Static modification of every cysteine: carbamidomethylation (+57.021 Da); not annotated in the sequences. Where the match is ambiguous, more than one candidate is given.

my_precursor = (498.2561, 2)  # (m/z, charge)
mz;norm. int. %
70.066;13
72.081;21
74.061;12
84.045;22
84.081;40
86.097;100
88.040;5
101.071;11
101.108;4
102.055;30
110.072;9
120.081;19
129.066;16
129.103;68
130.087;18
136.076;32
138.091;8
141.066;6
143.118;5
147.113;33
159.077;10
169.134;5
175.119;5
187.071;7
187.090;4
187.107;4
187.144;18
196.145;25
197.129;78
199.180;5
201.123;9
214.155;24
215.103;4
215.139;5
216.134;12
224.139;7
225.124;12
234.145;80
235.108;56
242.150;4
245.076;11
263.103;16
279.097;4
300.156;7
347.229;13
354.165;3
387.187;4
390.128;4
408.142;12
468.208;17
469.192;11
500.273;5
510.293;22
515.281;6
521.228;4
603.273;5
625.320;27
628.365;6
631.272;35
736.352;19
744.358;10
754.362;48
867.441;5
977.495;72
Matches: {"QIEDYISK": "99%"}
Mods: none
Monoisotopic mass: 994.4971 Da
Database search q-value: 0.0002
From protein: Peptidase family M1 (SAMN05444388_110118, A0A1M5SSI0)
Order not shown by the fragments: none
Ion assignments: imm. E-18 84.045, imm. K-17 84.081, imm. L/I 86.097, imm. D 88.040, a1 101.071, imm. K 101.108, imm. E 102.055, y1-18 129.103, y1-17 130.087, imm. Y 136.076, y1 147.113, int(IS) 201.123, a2 214.155, y2-18 216.134, b2-18 224.139, b2-17 225.124, y2 234.145, b2 242.150, int(ED) 245.076, int(DY) 279.097, y3 347.229, b3-17 354.165, int(EDY-18) 390.128, int(EDY) 408.142, b4-18 468.208, b4-17 469.192, y4 510.293, int(IEDY) 521.228, y5 625.320, b5-18 631.272, y6-18 736.352, b6-18 744.358, y6 754.362, y7 867.441

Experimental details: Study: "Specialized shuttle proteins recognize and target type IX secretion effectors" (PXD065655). Material from Flavobacterium johnsoniae was analysed. The sample: strain: CJ1827 (streptomycin-resistant derivative of ATCC 17061); material: cell lysate; medium: Casitone Yeast Extract (CYE); extract: anti-GFP co-immunoprecipitation after DSSO cross-linking. Protease for the digest: trypsin. Mass spectrometer: Q Exactive Plus. These are deconvoluted peaks, so an ion of higher charge, the precursor included, can appear at its 1+ m/z.